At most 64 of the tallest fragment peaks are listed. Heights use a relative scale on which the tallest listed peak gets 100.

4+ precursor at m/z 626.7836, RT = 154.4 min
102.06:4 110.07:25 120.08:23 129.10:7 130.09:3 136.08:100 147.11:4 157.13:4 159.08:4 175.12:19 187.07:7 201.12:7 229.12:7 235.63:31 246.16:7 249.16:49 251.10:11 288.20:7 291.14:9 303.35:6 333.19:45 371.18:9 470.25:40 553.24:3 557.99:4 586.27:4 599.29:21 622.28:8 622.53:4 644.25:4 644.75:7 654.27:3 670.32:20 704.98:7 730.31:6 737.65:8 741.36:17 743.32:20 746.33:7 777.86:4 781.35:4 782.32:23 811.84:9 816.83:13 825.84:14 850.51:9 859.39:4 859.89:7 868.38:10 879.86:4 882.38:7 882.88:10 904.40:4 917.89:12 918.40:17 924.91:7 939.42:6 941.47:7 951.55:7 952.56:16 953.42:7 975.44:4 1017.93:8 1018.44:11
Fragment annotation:
  175.12 y1 +R
  246.16 y2 +A
  333.19 y3 +S
  470.25 y4 +H
  235.63 y4^2
  599.29 y5 +E
  670.32 y6 +A
  741.36 y7 +A
  371.18 y7^2
  941.47 y9 +SL
  777.86 y14^2
  859.39 y15^2 +Y
  924.91 y16^2 +M
  975.44 y17^2 +T
  704.98 y18^3 +Y
  743.32 y19^3 +D
  291.14 y5-H2O^2
  249.16 a2
  622.28 precursor-H2O^4
  622.53 precursor-NH3^4
  159.08 int SA
  201.12 int SL
  229.12 int ID
  102.06 imm. E
  110.07 imm. H
  136.08 imm. Y
  859.89 y15^2 13C
Potential peptides:
  YIDYTMYYALLDSLAAEHSAR + a calcium ion in place of two protons (+37.947 Da) (site open) | 90%
Neutral mass: 2503.105 Da

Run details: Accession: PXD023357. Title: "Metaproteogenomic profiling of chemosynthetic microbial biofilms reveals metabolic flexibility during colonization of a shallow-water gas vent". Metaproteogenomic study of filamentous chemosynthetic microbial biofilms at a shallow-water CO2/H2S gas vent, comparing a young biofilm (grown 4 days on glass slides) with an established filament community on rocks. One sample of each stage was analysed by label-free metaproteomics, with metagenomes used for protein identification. Sample details: organism: microbial mat metagenome (Epsilon- and Gammaproteobacteria); material: filamentous microbial biofilm; setting: shallow-water marine gas vent, about 3 m depth; extract: total protein, Laemmli buffer and urea, in-gel trypsin digest; method: label-free nanoLC-MS/MS, C18, Q Exactive HF, data-dependent acquisition. The digest was prepared with trypsin.